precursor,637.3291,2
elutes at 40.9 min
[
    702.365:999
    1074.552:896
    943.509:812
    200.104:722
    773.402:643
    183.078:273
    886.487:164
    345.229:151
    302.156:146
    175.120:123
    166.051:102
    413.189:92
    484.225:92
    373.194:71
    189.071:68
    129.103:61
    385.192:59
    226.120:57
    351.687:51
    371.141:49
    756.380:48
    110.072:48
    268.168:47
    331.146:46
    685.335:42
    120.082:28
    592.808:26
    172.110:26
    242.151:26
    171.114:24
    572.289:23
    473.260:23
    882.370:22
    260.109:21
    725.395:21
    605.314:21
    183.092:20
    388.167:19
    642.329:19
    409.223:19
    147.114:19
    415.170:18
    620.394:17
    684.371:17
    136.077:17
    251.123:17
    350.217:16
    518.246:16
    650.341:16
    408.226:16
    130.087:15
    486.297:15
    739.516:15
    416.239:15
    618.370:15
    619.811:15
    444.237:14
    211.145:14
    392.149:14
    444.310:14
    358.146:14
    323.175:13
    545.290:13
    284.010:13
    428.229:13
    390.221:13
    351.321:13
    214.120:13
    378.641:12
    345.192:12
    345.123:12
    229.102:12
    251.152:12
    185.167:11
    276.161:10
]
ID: AQMGLAPMEGIR - 99%
Modified residues: none; Calculated mass: 1272.6319 Da; Explained intensity: 84%; Bonds covered: 8 of 11; Species: Homo sapiens; Measured neutral mass: 1272.644 Da; Residues the ladder does not order: A1-Q2, M8-E9, G10-I11
Peak annotations: y6 702.365 | y10 1074.552 | y9 943.509 | b2 200.104 | y7 773.402 | b2-17 183.078 | y8 886.487 | y3 345.229 | internal MGL 302.156 | y1 175.120 | b5-17 484.225 | internal MGLA 373.194 | internal MG 189.071 | y6(2+) 351.687 | b4-17 371.141 | y7-17 756.380 | b3 331.146 | y6-17 685.335 | y11-18(2+) 592.808 | a2 172.110 | internal GLA 242.151 | internal GL 171.114 | b6 572.289 | internal QM 260.109 | y5 605.314 | b4 388.167 | internal PMEG 415.170 | internal PME 358.146 | internal PM 229.102

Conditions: Organism: Homo sapiens. Fragmentation was done with HCD.